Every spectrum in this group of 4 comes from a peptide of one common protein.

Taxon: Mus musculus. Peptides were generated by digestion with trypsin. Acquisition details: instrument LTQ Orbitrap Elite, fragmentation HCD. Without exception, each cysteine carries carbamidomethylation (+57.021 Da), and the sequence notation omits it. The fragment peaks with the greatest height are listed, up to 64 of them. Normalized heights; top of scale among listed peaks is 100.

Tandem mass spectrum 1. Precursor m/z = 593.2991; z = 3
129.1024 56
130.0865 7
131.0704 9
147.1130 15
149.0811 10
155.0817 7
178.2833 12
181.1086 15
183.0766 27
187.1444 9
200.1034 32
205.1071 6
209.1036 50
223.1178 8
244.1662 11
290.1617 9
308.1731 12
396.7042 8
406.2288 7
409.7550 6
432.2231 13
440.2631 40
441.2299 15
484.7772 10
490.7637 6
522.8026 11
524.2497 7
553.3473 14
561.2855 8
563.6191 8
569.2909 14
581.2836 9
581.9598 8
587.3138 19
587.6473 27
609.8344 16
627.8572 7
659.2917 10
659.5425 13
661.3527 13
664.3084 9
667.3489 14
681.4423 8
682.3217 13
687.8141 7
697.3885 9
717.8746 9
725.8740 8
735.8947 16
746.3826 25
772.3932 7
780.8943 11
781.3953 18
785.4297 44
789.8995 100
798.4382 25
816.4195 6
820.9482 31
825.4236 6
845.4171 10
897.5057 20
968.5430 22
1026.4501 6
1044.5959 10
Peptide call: AQSGTDSSPEHKIPAPR
Estimated probability: 0.99
Lower-ranked matches: nothing close
Peak annotations:
- y15 2+, 789.8995
- y4, 440.2631
- b2, 200.1034
- b2-NH3, 183.0766
- y14 2+, 746.3826
- y15-H2O 2+ isotope, 781.3953
- y11 2+, 609.8344
- y12 2+, 667.3489
- y5, 553.3473
- y15-H2O 2+, 780.8943
- y9 2+, 522.8026
- y9, 1044.5959
- y16-NH3 2+, 845.4171
- y13 2+, 717.8746
- y6, 681.4423
- y7 2+, 409.7550
Likely co-fragmented peptide: HAVSEGTKAVTKYTSAK, 3+, precursor 593.32. Ions: y1 147.1130, b2 209.1036, b3 308.1731, y4 406.2288, b5 524.2497, y5 569.2909, b7 682.3217, y6 697.3885, y7 798.4382, y8 897.5057, y9 968.5430

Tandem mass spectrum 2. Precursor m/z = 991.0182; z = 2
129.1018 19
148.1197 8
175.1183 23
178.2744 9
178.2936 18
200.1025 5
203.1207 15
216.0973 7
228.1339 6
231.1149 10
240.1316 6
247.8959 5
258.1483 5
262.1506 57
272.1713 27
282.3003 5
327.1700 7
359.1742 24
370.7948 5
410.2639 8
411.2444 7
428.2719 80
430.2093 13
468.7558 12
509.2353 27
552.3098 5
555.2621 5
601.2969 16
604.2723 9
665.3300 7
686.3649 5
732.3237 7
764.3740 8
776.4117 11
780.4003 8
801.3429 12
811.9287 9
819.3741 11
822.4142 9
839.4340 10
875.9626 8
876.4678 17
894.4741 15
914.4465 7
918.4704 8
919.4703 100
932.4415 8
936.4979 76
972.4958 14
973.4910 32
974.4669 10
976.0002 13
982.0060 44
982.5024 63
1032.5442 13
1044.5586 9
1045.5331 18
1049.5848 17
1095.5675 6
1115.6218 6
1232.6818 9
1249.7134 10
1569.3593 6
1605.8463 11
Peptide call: MVQASSQSLLPPAQDRPR
Estimated probability: 0.99
Lower-ranked matches: nothing close
Peak annotations:
- y8-NH3, 919.4703
- y3, 428.2719
- y8, 936.4979
- prec-NH3 2+, 982.5024
- prec-H2O 2+, 982.0060
- y2, 272.1713
- internal PPAQD, 509.2353
- b3, 359.1742
- y1, 175.1183
- b10, 1045.5331
- y9, 1049.5848
- a2, 203.1207
- y9-NH3, 1032.5442
- b4, 430.2093
- b8-H2O, 801.3429
- b8, 819.3741
- y15-NH3, 1605.8463
- y14 2+, 776.4117
- b2, 231.1149
- y7, 839.4340
- y11, 1249.7134
- y11-NH3, 1232.6818
- b6, 604.2723
- y7-NH3, 822.4142
- y15 2+, 811.9287
- b9, 932.4415
- y3-H2O, 410.2639
- y16 2+, 875.9626
- internal SQ, 216.0973
- b9-H2O, 914.4465
- internal PPAQDR, 665.3300
- y3-NH3, 411.2444
- b7, 732.3237
- internal VQ, 228.1339
- internal QA, 200.1025

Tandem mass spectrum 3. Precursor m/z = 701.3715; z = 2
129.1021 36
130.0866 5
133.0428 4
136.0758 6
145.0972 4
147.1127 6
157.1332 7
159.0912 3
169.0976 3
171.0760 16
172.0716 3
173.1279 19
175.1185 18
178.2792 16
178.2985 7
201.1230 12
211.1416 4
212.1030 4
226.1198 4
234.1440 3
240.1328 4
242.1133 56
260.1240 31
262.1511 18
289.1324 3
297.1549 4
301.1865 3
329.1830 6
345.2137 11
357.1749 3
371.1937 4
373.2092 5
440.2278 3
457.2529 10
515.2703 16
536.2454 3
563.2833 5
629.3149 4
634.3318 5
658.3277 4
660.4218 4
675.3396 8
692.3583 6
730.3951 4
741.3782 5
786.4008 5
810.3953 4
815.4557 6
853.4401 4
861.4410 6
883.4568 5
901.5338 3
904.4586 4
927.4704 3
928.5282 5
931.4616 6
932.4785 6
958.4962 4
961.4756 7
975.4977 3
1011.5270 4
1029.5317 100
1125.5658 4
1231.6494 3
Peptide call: TSAIPASVNLADSR
Estimated probability: 0.99
Lower-ranked matches: nothing close
Peak annotations:
- y10, 1029.5317
- b3-H2O, 242.1133
- b3, 260.1240
- y2, 262.1511
- y1, 175.1185
- b2-H2O, 171.0760
- y10 2+, 515.2703
- a4, 345.2137
- y6, 675.3396
- y8, 861.4410
- prec-H2O 2+, 692.3583
- y9, 932.4785
- b4, 373.2092
- y10-H2O, 1011.5270
- internal PA, 169.0976

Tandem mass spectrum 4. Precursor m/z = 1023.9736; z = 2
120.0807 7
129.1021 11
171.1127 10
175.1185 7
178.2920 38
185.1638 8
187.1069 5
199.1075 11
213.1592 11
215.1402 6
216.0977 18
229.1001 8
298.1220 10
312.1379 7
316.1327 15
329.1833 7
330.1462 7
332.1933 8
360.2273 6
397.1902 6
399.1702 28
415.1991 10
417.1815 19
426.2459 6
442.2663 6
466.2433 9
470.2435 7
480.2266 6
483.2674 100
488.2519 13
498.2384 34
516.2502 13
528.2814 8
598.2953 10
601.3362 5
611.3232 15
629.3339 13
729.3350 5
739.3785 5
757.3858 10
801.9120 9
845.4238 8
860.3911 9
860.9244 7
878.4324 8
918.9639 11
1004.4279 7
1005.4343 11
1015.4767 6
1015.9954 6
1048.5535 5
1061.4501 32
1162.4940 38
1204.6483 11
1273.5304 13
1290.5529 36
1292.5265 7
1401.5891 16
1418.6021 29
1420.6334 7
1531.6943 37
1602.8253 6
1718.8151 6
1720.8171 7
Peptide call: TPMSVLQQTGGSMMDGPGPR
Estimated probability: 0.99
Lower-ranked matches: nothing close
Peak annotations:
- y5, 483.2674
- y12, 1162.4940
- y15, 1531.6943
- y13, 1290.5529
- b5-H2O, 498.2384
- y11, 1061.4501
- y14, 1418.6021
- b4-H2O, 399.1702
- b4, 417.1815
- internal TGG, 216.0977
- y14-NH3, 1401.5891
- b6-H2O, 611.3232
- internal PMS, 316.1327
- a5, 488.2519
- b6, 629.3339
- b5, 516.2502
- y13-NH3, 1273.5304
- b2, 199.1075
- internal VL, 213.1592
- b7, 757.3858
- internal PMS-H2O, 298.1220
- a2, 171.1127
- internal PMSV, 415.1991
- y6, 598.2953
- y5-NH3, 466.2433
- internal PM, 229.1001
- internal PMSVL, 528.2814
- internal VL-CO, 185.1638
- b3, 330.1462
- y1, 175.1185
- b3-H2O, 312.1379
- y10, 1004.4279
- y4, 426.2459
- a6, 601.3362
- y7, 729.3350
- internal SV, 187.1069
- b7-H2O, 739.3785

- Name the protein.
  Serine/arginine repetitive matrix protein 2 (Srrm2, Q8BTI8).